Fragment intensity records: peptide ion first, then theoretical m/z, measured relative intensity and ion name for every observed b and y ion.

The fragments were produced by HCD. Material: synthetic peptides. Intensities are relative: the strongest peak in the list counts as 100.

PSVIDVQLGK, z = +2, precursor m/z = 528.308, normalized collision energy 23
147.113 27 y1
185.092 88 b2
204.134 23 y2
284.160 72 b3
317.218 20 y3
397.245 36 b4
436.266 9 y8++
445.277 16 y4
512.271 36 b5
544.345 36 y5
611.340 15 b6
659.372 76 y6
772.456 100 y7
871.525 75 y8
958.557 57 y9

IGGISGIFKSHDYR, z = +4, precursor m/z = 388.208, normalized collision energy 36
171.113 14 b2
175.119 31 y1
228.134 7 b3
295.638 6 y4++
338.182 100 y2
339.154 4 y5++
403.201 11 y6++
453.209 18 y3
476.735 19 y7++
533.277 2 y8++
561.788 5 y9++
590.268 19 y4
605.304 12 y10++
677.300 93 y5
805.395 33 y6
952.464 34 y7

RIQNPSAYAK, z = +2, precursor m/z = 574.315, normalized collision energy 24
147.113 58 y1
218.150 57 y2
381.213 22 y3
384.212 7 b7++
452.250 8 y4
465.743 30 b8++
501.262 25 b9++
512.294 20 b4
636.335 19 y6
696.379 12 b6
750.378 12 y7
767.416 79 b7
930.479 80 b8
991.521 12 y9
1001.516 100 b9

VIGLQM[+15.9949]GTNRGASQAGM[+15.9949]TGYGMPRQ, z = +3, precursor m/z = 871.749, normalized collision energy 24
147.076 4 y1
213.160 31 b2
270.181 35 b3
383.265 12 b4
400.230 46 y3
455.216 2 y8++
511.324 9 b5
528.734 2 y9++
531.271 7 y4
557.244 3 y10++
572.301 3 b11++
588.292 29 y5
592.763 5 y11++
607.819 8 b12++
651.335 5 b13++
656.792 5 y12++
658.359 6 b6
700.308 7 y13++
715.364 13 b14++
715.381 13 b7
750.883 19 b15++
751.356 20 y6
779.394 8 b16++
808.377 32 y7
842.388 7 y16++
852.911 9 b17++
899.410 11 y17++
903.435 7 b18++
909.425 28 y8
949.933 7 y18++
978.444 40 y19++
1013.478 5 b20++
1041.988 7 b21++
1051.962 38 y20++
1056.460 6 y9
1086.572 4 b10
1107.509 14 b22++
1113.482 32 y10
1115.991 52 y21++
1172.533 8 y22++
1184.519 18 y11
1201.044 100 y23++
1214.631 10 b12
1301.663 4 b13
1312.577 3 y12
1399.609 6 y13
1429.722 4 b14

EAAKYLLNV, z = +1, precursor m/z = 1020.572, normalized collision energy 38
201.087 66 b2
232.129 18 y2
272.124 35 b3
400.219 39 b4
563.282 100 b5
676.366 47 b6

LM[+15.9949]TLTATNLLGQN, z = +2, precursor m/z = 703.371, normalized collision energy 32
133.061 91 y1
261.119 100 y2
261.127 100 b2
318.141 96 y3
362.174 65 b3
431.225 55 y4
475.258 22 b4
544.309 19 y5
576.306 19 b5
647.343 28 b6
658.352 7 y6
748.391 14 b7
759.400 6 y7
830.437 3 y8
862.434 79 b8
931.484 6 y9
975.518 70 b9
1088.602 6 b10

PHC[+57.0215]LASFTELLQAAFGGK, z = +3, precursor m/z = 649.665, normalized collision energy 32
147.113 15 y1
204.134 19 y2
261.156 62 y3
408.224 34 y4
457.713 21 b8++
479.261 41 y5
522.234 43 b9++
550.298 98 y6
578.776 27 b10++
579.271 39 b5
635.318 24 b11++
666.303 37 b6
678.357 96 y7
791.441 100 y8
813.371 33 b7
904.525 29 y9
1033.568 17 y10
1043.462 90 b9
1156.546 27 b10

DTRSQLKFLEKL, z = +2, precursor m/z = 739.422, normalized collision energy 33
132.102 13 y1
217.082 62 b2
260.197 85 y2
373.183 13 b3
389.239 24 y3
389.247 24 y6++
460.215 3 b4
488.764 27 b8++
502.324 12 y4
545.306 15 b9++
588.274 13 b5
609.828 35 b10++
631.385 4 y10++
649.392 13 y5
673.875 100 b11++
681.909 84 y11++
701.358 44 b6
777.487 4 y6
829.453 40 b7
976.521 22 b8
1089.605 23 b9
1105.662 2 y9
1218.648 36 b10

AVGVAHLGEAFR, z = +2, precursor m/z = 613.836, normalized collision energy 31
171.113 32 b2
175.119 29 y1
228.134 58 b3
322.187 10 y2
327.203 18 b4
393.224 18 y3
398.240 7 b5
415.219 58 y7++
450.738 40 y8++
500.272 14 y9++
522.267 5 y4
528.783 91 y10++
535.299 22 b6
578.317 22 y11++
579.289 91 y5
648.383 15 b7
692.373 83 y6
829.432 81 y7
834.447 5 b9
900.469 100 y8
905.484 4 b10
999.537 5 y9
1052.552 4 b11
1056.558 59 y10

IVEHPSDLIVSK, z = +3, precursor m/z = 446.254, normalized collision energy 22
147.113 2 y1
167.110 1 y3++
213.160 16 b2
223.652 1 y4++
234.145 5 y2
240.134 1 b4++
280.194 1 y5++
332.177 1 b6++
333.213 6 y3
342.202 1 b3
389.690 2 b7++
429.750 22 y8++
479.261 4 b4
498.280 15 y9++
502.774 1 b9++
552.308 1 b10++
559.381 2 y5
562.801 67 y10++
595.824 1 b11++
612.335 100 y11++
663.346 1 b6
674.408 2 y6
761.440 2 y7
778.373 2 b7
858.493 17 y8
891.457 3 b8
995.552 1 y9
1004.541 1 b9
1103.609 1 b10

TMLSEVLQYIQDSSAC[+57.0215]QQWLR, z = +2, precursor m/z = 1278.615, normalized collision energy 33
175.119 42 y1
233.095 49 b2
288.203 29 y2
346.180 23 b3
433.212 8 b4
474.282 27 y3
562.254 24 b5
602.341 21 y4
661.323 39 b6
730.399 18 y5
774.407 19 b7
890.430 37 y6
902.465 9 b8
961.467 37 y7
1048.499 40 y8
1135.531 100 y9
1250.558 63 y10
1378.617 79 y11
1491.701 62 y12
1654.764 29 y13